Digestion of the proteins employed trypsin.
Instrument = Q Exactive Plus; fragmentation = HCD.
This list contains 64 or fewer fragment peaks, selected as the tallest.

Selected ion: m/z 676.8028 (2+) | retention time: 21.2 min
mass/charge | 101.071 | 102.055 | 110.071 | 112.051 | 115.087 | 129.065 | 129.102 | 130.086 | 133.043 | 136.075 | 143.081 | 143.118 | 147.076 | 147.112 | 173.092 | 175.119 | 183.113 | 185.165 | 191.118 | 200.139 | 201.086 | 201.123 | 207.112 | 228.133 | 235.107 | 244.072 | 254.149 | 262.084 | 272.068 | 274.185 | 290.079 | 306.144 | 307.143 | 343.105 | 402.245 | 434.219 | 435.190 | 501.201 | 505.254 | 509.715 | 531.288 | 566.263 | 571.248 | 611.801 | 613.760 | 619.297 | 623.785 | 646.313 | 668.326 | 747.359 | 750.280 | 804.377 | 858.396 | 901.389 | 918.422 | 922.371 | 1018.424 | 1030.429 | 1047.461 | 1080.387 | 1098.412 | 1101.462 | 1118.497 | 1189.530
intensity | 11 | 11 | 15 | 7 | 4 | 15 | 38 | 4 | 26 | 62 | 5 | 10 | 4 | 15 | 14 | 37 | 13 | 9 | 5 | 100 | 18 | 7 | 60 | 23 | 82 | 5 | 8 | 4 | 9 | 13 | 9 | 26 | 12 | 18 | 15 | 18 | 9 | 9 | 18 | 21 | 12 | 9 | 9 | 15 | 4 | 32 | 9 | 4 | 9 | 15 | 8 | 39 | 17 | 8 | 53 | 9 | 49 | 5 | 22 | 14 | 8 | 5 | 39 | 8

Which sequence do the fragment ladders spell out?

The precursor sits at m/z 676.8028 with charge 2+, so the neutral mass is 1351.591 Da.

The y ladder begins at 19.018 (water plus a proton) and is read from the C-terminus:
y1 175.119: +156.101 = R
y2 274.185: +99.066 = V
y3 434.219: +160.034 = C(+57.02)
y4 505.254: +71.035 = A
y5 619.297: +114.043 = N
y6 747.359: +128.062 = Q
y7 804.377: +57.018 = G
y8 918.422: +114.045 = N
y9 1047.461: +129.039 = E
y10 1118.497: +71.036 = A
y11 1189.530: +71.033 = A
From: last y ion; to: whole peptide (MH+); difference: 163.07 = Y

The b-ion series, read from the N-terminus, with a start of 1.007 (one proton):
b2 235.107: +234.100 = a gap consistent with A + Y, or F + S, or H + P
b3 306.144: +71.037 = A
b4 435.190: +129.046 = E

Result: YAAENGQNAC[Carbamidomethyl]VR, 1351.594 Da (calculated).

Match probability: 99%
Ions assigned:
m/z 175.119: y1
m/z 274.185: y2
m/z 434.219: y3
m/z 505.254: y4
m/z 619.297: y5
m/z 747.359: y6
m/z 804.377: y7
m/z 918.422: y8
m/z 1047.461: y9
m/z 1118.497: y10
m/z 1189.530: y11
m/z 235.107: b2
m/z 306.144: b3
m/z 435.190: b4
m/z 1030.429: y9-NH3
m/z 1101.462: y10-NH3
m/z 207.112: a2
m/z 115.087: internal-AA-CO
m/z 143.081: internal-AA
m/z 173.092: internal-AE-CO
m/z 201.086: internal-AE
m/z 101.071: immonium Q
m/z 102.055: immonium E
m/z 133.043: immonium C(cam)
m/z 136.075: immonium Y